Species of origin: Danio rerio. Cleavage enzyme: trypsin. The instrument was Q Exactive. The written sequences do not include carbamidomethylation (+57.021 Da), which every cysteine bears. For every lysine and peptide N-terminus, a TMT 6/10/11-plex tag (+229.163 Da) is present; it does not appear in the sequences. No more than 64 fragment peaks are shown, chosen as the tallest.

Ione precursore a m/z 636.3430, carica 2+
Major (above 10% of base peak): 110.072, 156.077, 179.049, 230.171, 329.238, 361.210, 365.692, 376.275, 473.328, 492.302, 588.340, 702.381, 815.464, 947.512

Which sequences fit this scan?
MVQNLMAVH (confidence 99%)

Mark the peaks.
110.07 is immonium H, 156.08 is y1, 230.17 is cleaved tag, 361.21 is b1, 588.34 is b3, 702.38 is b4, 815.46 is b5

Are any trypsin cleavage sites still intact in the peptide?
No site was missed.

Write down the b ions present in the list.
b1, b3, b4 and b5.

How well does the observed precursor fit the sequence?
The expected m/z is 636.3437, making the error -1.1 ppm.